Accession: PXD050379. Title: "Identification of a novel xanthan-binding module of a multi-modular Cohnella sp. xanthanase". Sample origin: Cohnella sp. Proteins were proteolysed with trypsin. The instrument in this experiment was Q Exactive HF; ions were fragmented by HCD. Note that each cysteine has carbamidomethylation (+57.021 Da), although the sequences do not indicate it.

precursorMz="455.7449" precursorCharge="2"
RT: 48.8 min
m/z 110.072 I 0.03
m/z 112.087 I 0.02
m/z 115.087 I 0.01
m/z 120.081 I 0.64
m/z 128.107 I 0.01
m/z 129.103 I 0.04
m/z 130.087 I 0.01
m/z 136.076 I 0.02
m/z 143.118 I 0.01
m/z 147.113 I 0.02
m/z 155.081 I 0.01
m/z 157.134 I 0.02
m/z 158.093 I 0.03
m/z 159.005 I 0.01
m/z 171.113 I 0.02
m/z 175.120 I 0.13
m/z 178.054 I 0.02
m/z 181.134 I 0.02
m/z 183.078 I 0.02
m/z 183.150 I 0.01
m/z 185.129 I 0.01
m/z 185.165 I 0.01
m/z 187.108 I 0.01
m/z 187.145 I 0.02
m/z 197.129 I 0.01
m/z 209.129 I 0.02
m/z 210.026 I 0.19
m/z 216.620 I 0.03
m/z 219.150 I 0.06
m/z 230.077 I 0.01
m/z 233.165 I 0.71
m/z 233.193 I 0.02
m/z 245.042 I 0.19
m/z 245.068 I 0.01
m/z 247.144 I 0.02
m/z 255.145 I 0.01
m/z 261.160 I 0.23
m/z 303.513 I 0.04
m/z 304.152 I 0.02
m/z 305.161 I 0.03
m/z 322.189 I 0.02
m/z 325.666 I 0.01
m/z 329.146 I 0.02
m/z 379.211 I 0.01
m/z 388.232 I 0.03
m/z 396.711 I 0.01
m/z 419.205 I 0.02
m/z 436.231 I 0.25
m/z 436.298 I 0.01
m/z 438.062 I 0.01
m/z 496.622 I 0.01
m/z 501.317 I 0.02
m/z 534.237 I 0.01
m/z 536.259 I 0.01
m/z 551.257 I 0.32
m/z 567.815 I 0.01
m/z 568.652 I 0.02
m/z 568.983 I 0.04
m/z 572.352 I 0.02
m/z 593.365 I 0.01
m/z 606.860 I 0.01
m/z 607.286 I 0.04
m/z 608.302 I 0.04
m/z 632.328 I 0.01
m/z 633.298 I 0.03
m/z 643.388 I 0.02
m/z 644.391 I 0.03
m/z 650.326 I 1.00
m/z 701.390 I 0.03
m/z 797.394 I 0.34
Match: LFVDNFR (99%)
Modified residues: none; Molecular formula: C43H63N11O11; Theoretical neutral mass: 909.4709 Da; Precursor error: +4.8 ppm; Intensity explained: 75%; Backbone bonds with an ion: 6 of 6; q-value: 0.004
Matched peaks: y1 = 175.120 | y2 = 322.189 | y3 = 436.231 | y4 = 551.257 | y5 = 650.326 | y5 2+ = 325.666 | y6 = 797.394 | b2 = 261.160 | y1-NH3 = 158.093 | y2-NH3 = 305.161 | y3-NH3 = 419.205 | y4-NH3 = 534.237 | y5-NH3 = 633.298 | a2 = 233.165 | int. FV-CO = 219.150 | int. DN = 230.077 | int. FV = 247.144 | int. VDN = 329.146 | imm R-NH3 = 112.087 | imm F = 120.081
Probable co-eluting peptide: HNAVNALAAVAVGR (3+), giving y5 = 501.317 | b5 = 536.259 | y6 = 572.352 | y7 = 643.388